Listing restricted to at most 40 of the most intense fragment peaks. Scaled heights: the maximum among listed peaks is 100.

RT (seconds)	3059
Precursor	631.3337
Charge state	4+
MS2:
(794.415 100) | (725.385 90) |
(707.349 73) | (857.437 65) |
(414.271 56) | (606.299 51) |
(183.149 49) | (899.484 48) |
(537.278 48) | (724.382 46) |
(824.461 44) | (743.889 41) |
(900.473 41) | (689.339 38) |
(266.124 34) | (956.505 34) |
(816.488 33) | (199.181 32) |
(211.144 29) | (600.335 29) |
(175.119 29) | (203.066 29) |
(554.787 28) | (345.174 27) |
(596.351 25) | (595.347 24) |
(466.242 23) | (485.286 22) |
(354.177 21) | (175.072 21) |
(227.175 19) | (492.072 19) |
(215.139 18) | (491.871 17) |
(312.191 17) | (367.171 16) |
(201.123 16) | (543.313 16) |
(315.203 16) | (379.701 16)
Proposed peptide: HQTVASTPLTSVTDKVAENEPAVK (fairly high)
Elemental formula: C108H180N30O39; Theoretical neutral mass: 2521.3024 Da; Intensity explained: 56%; Protein: Anillin (Anln, Q8K298); Observed mass: 2521.306 Da; Order not shown by the fragments: H1-Q2, S6-T7, P8-L9, S11-K15, A17-N19, P21-K24
Ions assigned: 414.271 y4; 543.313 y5; 857.437 y8; 956.505 y9; 743.889 y14(2+); 794.415 y15(2+); 899.484 y17(2+); 266.124 b2; 367.171 b3; 466.242 b4; 537.278 b5; 606.299 b6-18; 707.349 b7-18; 354.177 b7-18(2+); 183.149 internal-PL-28; 201.123 internal-TV; 211.144 internal-PL; 215.139 internal-LT; 312.191 internal-TPL; 345.174 internal-TDK

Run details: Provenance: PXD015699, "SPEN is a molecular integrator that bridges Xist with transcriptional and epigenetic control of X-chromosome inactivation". Material from Mus musculus was analysed. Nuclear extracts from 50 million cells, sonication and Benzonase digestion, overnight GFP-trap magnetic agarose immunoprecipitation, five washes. The sample: material: nuclear extract; extract: GFP-trap immunoprecipitate. Cleaved with trypsin. Setup: Q Exactive HF-X, HCD.